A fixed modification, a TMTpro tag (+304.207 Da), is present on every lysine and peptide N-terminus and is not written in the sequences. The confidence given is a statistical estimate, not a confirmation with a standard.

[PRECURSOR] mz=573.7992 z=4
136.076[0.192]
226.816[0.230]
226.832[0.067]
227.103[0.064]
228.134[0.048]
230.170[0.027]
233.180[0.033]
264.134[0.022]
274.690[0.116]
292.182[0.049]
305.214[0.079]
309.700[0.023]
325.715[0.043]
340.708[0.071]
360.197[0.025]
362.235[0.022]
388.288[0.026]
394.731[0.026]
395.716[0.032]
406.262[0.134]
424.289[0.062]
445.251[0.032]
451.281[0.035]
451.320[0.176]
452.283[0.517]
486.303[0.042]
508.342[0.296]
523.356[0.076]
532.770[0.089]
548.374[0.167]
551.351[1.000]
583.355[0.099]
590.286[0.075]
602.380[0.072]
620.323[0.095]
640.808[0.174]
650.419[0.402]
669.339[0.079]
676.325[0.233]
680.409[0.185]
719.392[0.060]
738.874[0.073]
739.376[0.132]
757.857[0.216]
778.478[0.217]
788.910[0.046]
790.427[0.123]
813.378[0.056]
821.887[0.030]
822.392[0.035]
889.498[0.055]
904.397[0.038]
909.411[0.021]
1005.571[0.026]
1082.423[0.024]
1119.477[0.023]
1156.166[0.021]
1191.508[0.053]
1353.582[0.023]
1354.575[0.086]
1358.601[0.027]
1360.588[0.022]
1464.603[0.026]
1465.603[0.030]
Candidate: FVVQYATDSMTSQGK + a sodium ion in place of a proton (+21.982 Da) (site open), probability 0.90
Neutral mass: 2291.168 Da
Labelled peaks: 136.08: Y immonium | 228.13: VQ internal | 305.21: whole tag | 424.29: a1 | 451.32: y1 | 452.28: b1 | 508.34: y2 | 523.36: a2 | 551.35: b2 | 590.29: y8^2 | 640.81: y9^2 | 650.42: b3 | 676.33: y10^2 | 757.86: y11^2 | 778.48: b4 | 813.38: y12-NH3^2 | 821.89: y12^2 | 822.39: y12^2+i

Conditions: The peptides result from digestion with trypsin. Run on Orbitrap Fusion Lumos.